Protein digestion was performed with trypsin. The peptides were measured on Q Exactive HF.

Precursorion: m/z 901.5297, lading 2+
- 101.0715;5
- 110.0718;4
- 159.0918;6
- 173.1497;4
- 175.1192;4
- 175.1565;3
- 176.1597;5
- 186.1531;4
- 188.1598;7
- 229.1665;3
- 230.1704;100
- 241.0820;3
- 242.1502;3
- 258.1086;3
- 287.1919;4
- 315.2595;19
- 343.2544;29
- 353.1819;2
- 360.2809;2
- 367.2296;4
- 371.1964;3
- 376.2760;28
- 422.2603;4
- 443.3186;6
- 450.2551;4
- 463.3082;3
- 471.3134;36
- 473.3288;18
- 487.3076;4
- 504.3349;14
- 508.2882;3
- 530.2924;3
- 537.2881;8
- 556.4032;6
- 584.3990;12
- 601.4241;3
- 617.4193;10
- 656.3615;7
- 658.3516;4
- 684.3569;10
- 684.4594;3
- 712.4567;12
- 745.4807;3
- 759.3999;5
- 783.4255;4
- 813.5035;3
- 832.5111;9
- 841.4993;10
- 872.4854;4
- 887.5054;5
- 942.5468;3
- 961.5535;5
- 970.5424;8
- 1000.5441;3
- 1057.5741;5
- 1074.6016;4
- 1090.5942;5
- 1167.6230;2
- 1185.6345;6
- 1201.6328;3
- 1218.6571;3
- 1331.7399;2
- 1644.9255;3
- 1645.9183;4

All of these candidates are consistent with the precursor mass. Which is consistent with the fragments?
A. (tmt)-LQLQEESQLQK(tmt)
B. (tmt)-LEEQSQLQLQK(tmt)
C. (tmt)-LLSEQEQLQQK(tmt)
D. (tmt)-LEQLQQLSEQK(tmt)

Choose A, (tmt)-LQLQEESQLQK(tmt). Matched b and y ions: 17 for A, 7 for B, 5 for C and 5 for D.

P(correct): 99%
Peak labels: 230.17 cleaved tag, 471.31 b2, 343.25 b1, 376.28 y1, 315.26 a1, 504.33 y2, 584.40 b3, 712.46 b4, 617.42 y3, 841.50 b5, 832.51 y5, 970.54 b6, 537.29 y7-NH3++, 556.40 a3, 443.32 a2, 1185.63 b8, 1057.57 b7, 961.55 y6, 101.07 Imm-Q, 1090.59 y7, 487.31 y2-NH3, 242.15 internal QL, 1218.66 y8, 813.50 a5, 745.48 y4, 684.46 a4, 258.11 internal QE, 1201.63 y8-NH3, 942.55 a6, 1167.62 b8-H2O, 1331.74 y9